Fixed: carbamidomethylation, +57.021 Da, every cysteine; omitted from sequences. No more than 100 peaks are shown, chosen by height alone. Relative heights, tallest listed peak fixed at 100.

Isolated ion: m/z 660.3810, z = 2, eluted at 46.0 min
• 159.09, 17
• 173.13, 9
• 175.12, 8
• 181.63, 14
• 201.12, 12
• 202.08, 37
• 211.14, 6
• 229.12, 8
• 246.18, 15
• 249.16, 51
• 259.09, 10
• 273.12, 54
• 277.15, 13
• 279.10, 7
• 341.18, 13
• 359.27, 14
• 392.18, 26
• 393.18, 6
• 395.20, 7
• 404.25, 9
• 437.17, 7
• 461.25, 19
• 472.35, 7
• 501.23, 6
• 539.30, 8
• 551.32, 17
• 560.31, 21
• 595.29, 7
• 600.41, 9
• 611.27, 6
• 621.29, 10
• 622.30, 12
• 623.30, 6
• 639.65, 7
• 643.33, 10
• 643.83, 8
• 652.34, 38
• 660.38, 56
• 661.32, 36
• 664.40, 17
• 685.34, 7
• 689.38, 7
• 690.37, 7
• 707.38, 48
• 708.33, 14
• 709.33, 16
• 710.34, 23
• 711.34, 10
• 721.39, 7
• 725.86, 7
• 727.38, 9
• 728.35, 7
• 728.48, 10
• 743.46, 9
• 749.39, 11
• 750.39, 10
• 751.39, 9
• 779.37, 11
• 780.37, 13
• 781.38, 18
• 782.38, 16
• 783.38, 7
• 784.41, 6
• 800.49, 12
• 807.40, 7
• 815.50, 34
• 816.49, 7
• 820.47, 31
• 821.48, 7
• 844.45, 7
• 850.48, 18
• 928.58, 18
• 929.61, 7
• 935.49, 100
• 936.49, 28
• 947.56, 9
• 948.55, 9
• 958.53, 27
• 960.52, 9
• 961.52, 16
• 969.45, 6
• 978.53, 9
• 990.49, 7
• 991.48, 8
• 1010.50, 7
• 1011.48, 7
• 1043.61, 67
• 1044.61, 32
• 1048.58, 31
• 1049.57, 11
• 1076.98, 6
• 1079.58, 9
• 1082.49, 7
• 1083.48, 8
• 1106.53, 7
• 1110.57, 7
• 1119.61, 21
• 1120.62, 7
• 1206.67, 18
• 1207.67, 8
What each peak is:
246.18,y2
359.27,y3
472.35,y4
600.41,y5
815.50,y7
928.58,y8
1043.61,y9
1206.67,y10
277.15,b2
392.18,b3
249.16,a2
660.38,parent 2+
393.18,b3 M+1
1044.61,y9 M+1
1207.67,y10 M+1
Matches: {"IYDLSQQILVK": "99%"}
Formula: C61H102N14O18 | Error: -1.7 ppm | Intensity explained: 24% | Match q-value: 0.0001 | Taxon: Saccharomyces cerevisiae | Neutral mass: 1318.747 Da

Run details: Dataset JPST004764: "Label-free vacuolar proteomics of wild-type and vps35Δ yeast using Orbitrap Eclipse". Sample source (organism): Saccharomyces cerevisiae. Experimental condition: strain: BY4741; material: isolated vacuoles; genotype: vps35 deletion; time: stationary phase. Protein digestion was performed with trypsin. The measurements used Orbitrap Eclipse as the mass spectrometer and HCD for fragmentation.